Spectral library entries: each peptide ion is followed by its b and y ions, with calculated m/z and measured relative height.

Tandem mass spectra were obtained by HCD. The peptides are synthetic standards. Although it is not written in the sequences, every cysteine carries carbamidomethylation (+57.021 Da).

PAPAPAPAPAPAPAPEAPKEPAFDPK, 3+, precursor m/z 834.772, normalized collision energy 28
147.113 5% y1
169.097 41% b2
244.166 100% y2
266.150 20% b3
337.187 85% b4
359.193 2% y3
434.240 4% b5
505.277 40% b6
514.774 4% y9^2
550.293 5% y10^2
602.330 3% b7
663.340 23% y12^2
673.367 21% b8
674.351 15% y6
698.859 1% y13^2
747.385 18% y14^2
803.393 4% y7
831.430 17% y16^2
841.457 20% b10
914.983 6% b20^2
915.475 31% y18^2
950.994 3% y19^2
963.510 2% b21^2
999.520 38% y20^2
1009.547 20% b12
1028.541 14% y9
1035.039 5% y21^2
1083.565 34% y22^2
1099.578 4% y10
1119.084 3% y23^2
1130.076 21% b24^2
1167.610 5% y24^2
1177.636 9% b14
1325.674 10% y12
1403.732 3% b16
1474.769 3% b17
1493.763 6% y14

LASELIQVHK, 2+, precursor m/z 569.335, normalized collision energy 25
147.113 18% y1
185.128 43% b2
272.160 14% b3
284.172 19% y2
369.237 2% y6^2
383.240 13% y3
401.203 15% b4
433.758 4% y7^2
477.274 100% y8^2
496.282 4% b9^2
511.299 24% y4
512.793 45% y9^2
514.287 14% b5
624.383 41% y5
627.371 4% b6
737.467 33% y6
854.498 4% b8
866.509 14% y7
953.541 99% y8
991.557 13% b9
1024.579 19% y9

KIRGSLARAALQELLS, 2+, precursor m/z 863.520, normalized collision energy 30
219.134 5% y2
398.287 18% b3
441.785 6% b8^2
512.822 8% b10^2
569.364 11% b11^2
633.394 7% b12^2
697.915 70% b13^2
742.931 24% y14^2
754.457 40% b14^2
810.999 100% b15^2
1071.616 5% y10
1328.753 15% y13

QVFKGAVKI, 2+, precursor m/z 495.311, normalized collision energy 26
132.102 98% y1
228.134 41% b2
260.197 66% y2
359.265 7% y3
381.747 10% y7^2
503.298 26% b4
615.419 16% y6
730.425 52% b7
762.487 100% y7

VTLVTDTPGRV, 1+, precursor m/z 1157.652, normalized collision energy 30
413.276 6% b4
428.262 15% y4
529.309 100% y5
644.336 4% y6
730.398 6% b7
1040.573 6% b10
1058.584 67% y10

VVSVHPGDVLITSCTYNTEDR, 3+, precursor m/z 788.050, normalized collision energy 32
175.119 29% y1
199.144 12% b2
286.176 3% b3
290.146 16% y2
396.206 1% b8^2
419.188 9% y3
445.740 4% b9^2
502.282 4% b10^2
520.236 18% y4
522.303 29% b5
529.714 7% y8^2
558.824 2% b11^2
573.230 1% y9^2
609.348 6% b12^2
623.754 1% y10^2
634.279 42% y5
791.405 22% b8
797.342 53% y6
890.473 60% b9
898.390 58% y7
1003.557 100% b10
1058.421 41% y8
1082.502 1% y19^2
1116.641 31% b11
1145.453 45% y9
1217.689 4% b12
1246.500 50% y10
1304.721 2% b13
1359.584 5% y11
1472.669 1% y12

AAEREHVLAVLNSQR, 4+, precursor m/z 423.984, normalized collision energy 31
143.081 1% b2
175.119 13% y1
195.608 2% y3^2
252.630 1% y4^2
303.178 6% y2
309.172 1% y5^2
347.667 19% b6^2
390.210 25% y3
397.201 43% b7^2
453.743 52% b8^2
489.262 100% b9^2
504.252 33% y4
538.796 12% b10^2
557.268 1% b5
595.338 1% b11^2
617.337 3% y5
694.327 13% b6
793.395 5% b7
906.479 1% b8
977.516 4% b9
1076.585 1% b10

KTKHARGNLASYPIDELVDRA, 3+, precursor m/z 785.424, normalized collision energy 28
230.150 10% b2
246.156 19% y2
361.183 5% y3
447.257 4% b8^2
460.251 9% y4
495.304 4% b4
503.799 14% b9^2
514.275 70% y9^2
539.317 41% b10^2
573.336 11% y5
582.833 40% b11^2
595.806 10% y10^2
664.365 91% b12^2
702.378 27% y6
712.891 20% b13^2
769.434 10% b14^2
817.405 43% y7
826.947 9% b15^2
891.468 8% b16^2
894.966 3% y16^2
930.484 32% y17^2
930.489 32% y8
999.014 26% y18^2
1027.542 100% y9
1055.058 3% b19^2
1063.061 11% y19^2
1077.628 4% b10
1113.585 22% y20^2
1164.660 7% b11
1190.605 6% y10
1277.637 9% y11
1327.723 13% b12